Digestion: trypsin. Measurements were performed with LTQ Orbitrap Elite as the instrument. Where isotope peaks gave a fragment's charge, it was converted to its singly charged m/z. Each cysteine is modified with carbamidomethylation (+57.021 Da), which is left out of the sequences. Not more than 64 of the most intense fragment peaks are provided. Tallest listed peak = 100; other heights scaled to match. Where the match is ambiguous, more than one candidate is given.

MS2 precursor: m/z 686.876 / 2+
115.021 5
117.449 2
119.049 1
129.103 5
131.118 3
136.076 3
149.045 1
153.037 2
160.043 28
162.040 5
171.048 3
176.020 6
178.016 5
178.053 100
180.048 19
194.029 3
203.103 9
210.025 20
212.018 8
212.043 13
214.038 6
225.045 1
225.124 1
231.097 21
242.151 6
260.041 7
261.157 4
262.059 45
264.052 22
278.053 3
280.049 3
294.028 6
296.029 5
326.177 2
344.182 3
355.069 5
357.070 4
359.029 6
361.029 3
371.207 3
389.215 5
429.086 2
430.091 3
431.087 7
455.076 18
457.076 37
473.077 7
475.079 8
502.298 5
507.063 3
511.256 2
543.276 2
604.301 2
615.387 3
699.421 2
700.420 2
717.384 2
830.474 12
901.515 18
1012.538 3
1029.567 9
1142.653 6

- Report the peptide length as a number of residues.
  Its length is 12 residues.

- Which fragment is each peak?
  y2 261.16
y3 389.22
y4 502.30
y5 615.39
y7 830.47
y8 901.52
y9 1029.57
y10 1142.65
b2 231.10
b3 344.18
b5 543.28
y1-H2O 129.10
y3-H2O 371.21
y9-NH3 1012.54
a2 203.10

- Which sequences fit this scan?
  TELQASQILQNK 0.99

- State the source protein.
  Protein FAM98B (FAM98B, Q52LJ0), residues 122 to 133.

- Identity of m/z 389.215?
  Ion: y3. m/z: 389.215. Corresponds to the last 3 residues (QNK), charge 1+.

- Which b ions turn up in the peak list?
  b2, b3 and b5.